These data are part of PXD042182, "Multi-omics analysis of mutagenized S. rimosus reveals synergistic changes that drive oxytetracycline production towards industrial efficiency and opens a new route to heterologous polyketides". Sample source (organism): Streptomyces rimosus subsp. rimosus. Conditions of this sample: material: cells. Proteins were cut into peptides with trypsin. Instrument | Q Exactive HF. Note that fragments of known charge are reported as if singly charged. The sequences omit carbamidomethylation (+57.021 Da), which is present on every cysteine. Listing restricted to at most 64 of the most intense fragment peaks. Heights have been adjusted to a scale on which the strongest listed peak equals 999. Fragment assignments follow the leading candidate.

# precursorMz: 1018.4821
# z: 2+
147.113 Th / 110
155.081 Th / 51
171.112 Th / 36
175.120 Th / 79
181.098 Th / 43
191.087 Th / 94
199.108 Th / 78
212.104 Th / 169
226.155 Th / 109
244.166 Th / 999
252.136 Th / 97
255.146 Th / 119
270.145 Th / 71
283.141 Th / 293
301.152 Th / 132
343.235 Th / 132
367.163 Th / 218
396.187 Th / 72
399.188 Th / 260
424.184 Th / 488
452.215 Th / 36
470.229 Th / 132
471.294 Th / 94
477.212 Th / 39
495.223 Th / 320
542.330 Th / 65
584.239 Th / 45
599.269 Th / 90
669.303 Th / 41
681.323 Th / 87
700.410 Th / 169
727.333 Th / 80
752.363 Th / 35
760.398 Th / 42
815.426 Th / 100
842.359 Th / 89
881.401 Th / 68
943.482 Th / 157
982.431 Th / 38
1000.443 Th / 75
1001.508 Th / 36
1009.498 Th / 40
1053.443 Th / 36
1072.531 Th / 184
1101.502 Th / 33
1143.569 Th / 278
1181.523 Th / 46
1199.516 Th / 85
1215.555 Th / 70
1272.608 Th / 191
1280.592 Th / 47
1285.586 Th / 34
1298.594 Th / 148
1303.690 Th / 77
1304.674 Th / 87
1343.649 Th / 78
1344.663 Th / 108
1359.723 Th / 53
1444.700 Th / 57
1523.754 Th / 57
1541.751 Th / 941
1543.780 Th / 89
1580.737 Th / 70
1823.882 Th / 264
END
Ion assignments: 147.113 y1 +K, 244.166 y2 +P, 343.235 y3 +V, 471.294 y5 +GA, 542.330 y6 +A, 815.426 y9 +DGT, 943.482 y10 +Q, 1072.531 y11 +E, 1143.569 y12 +A, 1272.608 y13 +E, 1343.649 y14 +A, 1444.700 y15 +T, 1541.751 y16 +P, 1823.882 y20, 367.163 b4, 424.184 b5 +G, 495.223 b6 +A, 226.155 y2-H2O, 477.212 b6-H2O, 396.187 a5, 155.081 int(PG), 171.112 int(AV), 181.098 int(TP-H2O), 199.108 int(TP), 212.104 int(PGG), 252.136 int(APT-H2O), 270.145 int(APT), 283.141 int(PGGA), 301.152 int(TAGA), 399.188 int(PTAE), 470.229 int(PTAEA), 599.269 int(PTAEAE), 1344.663 y14 M+1
Top candidate: [Gln->pyro-Glu]-QTPGGAPTAEAEQDGTAGAVPK (confidence 99%)
Modifications: cyclisation to pyroglutamate on the N-terminus | Molecular formula: C85H134N24O34 | Theoretical neutral mass: 2034.9494 Da | Error: +0.1 ppm | Bond coverage: 16 of 21 | Precursor neutral mass: 2034.950 Da | Order not fixed by the main ion series: Q1-T2, P3-G4, D14-T16, G18-A19